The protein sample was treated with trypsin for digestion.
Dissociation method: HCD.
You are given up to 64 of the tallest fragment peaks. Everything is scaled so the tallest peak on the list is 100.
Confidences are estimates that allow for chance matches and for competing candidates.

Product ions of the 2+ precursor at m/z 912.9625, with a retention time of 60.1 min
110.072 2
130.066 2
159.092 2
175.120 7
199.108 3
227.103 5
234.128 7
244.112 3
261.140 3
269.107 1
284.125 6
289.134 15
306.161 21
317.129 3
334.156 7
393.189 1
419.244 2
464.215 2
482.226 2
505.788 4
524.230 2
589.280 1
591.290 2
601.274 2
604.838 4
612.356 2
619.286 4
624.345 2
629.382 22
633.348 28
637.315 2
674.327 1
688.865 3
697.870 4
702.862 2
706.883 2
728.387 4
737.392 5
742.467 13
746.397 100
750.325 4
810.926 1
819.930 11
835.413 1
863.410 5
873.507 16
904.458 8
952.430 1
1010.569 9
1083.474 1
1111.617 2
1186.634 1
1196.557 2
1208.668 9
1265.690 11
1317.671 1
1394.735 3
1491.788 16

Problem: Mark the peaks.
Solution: 175.120 = y1+ +R, 306.161 = y2+ +M, 419.244 = y3+ +L, 629.382 = y5+ +PL, 742.467 = y6+ +L, 873.507 = y7+ +M, 1010.569 = y8+ +H, 505.788 = y8++, 1111.617 = y9+ +T, 1208.668 = y10+ +P, 604.838 = y10++, 1265.690 = y11+ +G, 633.348 = y11++, 1394.735 = y12+ +E, 697.870 = y12++, 1491.788 = y13+ +P, 746.397 = y13++, 819.930 = y14++ +F, 334.156 = b2+ +WF, 952.430 = b8+, 1083.474 = b9+ +M, 1196.557 = b10+ +L, 289.134 = y2-NH3+, 612.356 = y5-NH3+, 624.345 = y11-H2O++, 688.865 = y12-H2O++, 737.392 = y13-H2O++, 810.926 = y14-H2O++, 904.458 = precursor-NH3++, 199.108 = internal PT, 227.103 = internal PE, 269.107 = internal HM, 284.125 = internal PEG, 393.189 = internal GPTH, 482.226 = internal PEGPT, 619.286 = internal PEGPTH, 110.072 = imm(H), 159.092 = imm(W)

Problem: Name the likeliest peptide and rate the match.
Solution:
1) WFPEGPTHMLPLLMR (confidence 0.90)